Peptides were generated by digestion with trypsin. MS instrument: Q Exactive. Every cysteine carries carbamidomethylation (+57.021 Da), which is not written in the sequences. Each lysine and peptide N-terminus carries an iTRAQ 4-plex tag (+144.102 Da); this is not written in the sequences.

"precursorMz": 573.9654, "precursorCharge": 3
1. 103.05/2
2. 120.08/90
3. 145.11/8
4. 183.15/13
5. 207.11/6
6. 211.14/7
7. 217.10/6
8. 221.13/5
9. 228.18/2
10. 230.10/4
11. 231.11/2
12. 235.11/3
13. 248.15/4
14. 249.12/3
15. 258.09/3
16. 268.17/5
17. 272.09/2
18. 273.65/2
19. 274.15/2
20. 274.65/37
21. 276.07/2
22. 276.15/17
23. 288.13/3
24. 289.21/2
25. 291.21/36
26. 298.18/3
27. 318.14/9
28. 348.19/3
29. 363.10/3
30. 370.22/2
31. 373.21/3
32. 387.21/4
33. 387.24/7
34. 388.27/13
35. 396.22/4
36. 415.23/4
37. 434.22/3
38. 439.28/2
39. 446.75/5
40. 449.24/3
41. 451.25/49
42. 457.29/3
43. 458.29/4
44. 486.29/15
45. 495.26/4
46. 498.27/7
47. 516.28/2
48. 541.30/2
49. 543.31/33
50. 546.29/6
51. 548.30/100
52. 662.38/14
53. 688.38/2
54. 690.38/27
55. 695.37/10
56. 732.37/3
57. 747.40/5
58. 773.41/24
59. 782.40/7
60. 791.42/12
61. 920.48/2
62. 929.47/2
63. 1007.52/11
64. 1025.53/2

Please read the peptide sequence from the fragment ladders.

Precursor neutral mass is 1718.874 Da (m/z 573.9654, charge state 3+).

With water plus a proton (19.018) as the starting point, the y ladder from the C-terminus reads:
y1 291.21: +272.19 = K(+144.10)
y2 451.25: +160.04 = C(+57.02)
y3 548.30: +97.05 = P
y4 695.37: +147.07 = F
y5 782.40: +87.03 = S
y6 929.47: +147.07 = F
Delta (MH+ - last y): 790.41 = a gap of unknown composition

b series read N-terminus first; origin at a proton (1.007):
b1 276.15: +275.14 = M with the terminal +144.10
b3 486.29: +210.14 = possibly L/I + P
b4 543.31: +57.02 = G
b5 690.38: +147.07 = F
b6 791.42: +101.04 = T
b8 1025.53: +234.11 = possibly A + Y, or F + S, or H + P

Partial sequence: M<210.14>GFTFSFPCK.

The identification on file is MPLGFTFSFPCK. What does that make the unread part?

Gap 210.14 -> PL (210.137)
Calculated mass 1718.877 Da; observed 1718.874 Da.

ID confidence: 0.99
Peak assignments: y3 (548.30); immonium F (120.08); y2 (451.25); y3²⁺ (274.65); y1 (291.21); b4 (543.31); b5 (690.38); b6-H2O (773.41); b1 (276.15); b3 (486.29); a5 (662.38); internal PL-CO (183.15); b6 (791.42); b8-H2O (1007.52); y4 (695.37); intact tag (145.11); y5 (782.40); internal PL (211.14); internal FS-CO (207.11); internal FS-H2O (217.10); internal FT-CO (221.13); internal PLG (268.17); a1 (248.15); internal PLGF (415.23); internal PC-CO (230.10); a3 (458.29); internal PC (258.09); y2-NH3 (434.22); internal FT (249.12); y4²⁺ (348.19); internal FS (235.11); internal PLGFT (516.28); internal FT-H2O (231.11); y6 (929.47); b8 (1025.53); b7-H2O (920.48)